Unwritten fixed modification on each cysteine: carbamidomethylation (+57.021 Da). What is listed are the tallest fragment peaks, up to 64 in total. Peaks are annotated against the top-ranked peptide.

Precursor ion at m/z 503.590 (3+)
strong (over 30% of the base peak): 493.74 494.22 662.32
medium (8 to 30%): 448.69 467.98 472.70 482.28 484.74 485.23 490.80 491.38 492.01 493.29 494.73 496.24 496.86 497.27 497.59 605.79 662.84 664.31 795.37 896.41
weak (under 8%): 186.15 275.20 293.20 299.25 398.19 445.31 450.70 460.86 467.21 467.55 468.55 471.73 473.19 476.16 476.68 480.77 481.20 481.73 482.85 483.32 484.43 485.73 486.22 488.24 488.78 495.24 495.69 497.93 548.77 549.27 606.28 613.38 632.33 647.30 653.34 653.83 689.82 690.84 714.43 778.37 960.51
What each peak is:
549.27: y4
664.31: y5 +D
795.37: y6 +M
896.41: y7 +T
448.69: y7++
548.77: y9++ +SI
605.79: y10++ +N
662.32: y11++ +I
484.74: y12+++ +K
186.15: b2 +GK
299.25: b3 +I
613.38: b6 +NSI
714.43: b7 +T
960.51: b9 +MD
480.77: b9++
647.30: y5-NH3
496.24: y8-H2O++
482.28: b5-H2O
497.59: parent-H2O+++
Peptide: GKINSITMDNCKK (almost certain)
PTMs: only the fixed ones
Molecular formula: C61H109N19O21S2
Calculated monoisotopic mass: 1507.7487 Da
Bond coverage: 8 of 12
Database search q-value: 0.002
Residues whose order the peaks leave open: S5-I6, N10-K13

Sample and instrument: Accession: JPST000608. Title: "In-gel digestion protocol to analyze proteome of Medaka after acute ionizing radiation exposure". The peptides come from proteins digested with trypsin. Fragment masses are of low resolution, good to about 0.5 m/z.